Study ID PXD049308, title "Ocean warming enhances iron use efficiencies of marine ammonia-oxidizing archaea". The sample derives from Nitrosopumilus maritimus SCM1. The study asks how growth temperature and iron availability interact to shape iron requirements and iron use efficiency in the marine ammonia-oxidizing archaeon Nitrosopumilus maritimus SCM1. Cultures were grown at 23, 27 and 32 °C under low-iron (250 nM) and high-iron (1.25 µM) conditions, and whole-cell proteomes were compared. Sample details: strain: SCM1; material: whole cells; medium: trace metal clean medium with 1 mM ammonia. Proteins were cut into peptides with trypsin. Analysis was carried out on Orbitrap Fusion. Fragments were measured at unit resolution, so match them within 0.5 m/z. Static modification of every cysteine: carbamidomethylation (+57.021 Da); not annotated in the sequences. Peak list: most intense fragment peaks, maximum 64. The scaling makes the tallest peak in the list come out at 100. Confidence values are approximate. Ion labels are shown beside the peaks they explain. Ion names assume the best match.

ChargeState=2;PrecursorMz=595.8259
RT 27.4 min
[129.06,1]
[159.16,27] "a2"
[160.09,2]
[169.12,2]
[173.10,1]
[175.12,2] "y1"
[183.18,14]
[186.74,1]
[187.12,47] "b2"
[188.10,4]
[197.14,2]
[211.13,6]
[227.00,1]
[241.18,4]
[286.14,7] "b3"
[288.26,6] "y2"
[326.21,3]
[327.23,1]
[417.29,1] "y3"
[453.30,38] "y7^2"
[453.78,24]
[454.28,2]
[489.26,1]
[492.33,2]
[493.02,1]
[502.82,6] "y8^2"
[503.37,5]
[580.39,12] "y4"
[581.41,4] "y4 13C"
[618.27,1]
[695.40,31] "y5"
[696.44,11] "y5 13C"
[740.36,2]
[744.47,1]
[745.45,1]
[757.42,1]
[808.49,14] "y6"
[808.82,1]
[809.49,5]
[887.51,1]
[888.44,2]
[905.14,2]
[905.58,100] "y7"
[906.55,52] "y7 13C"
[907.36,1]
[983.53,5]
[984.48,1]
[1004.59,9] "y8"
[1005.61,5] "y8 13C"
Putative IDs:
* SVVPIDYELR - high, 99%
Modified residues: none; Intensity explained: 78%; Bonds covered: 8 of 9; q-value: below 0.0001; Organism: Nitrosopumilus maritimus; Measured neutral mass: 1189.637 Da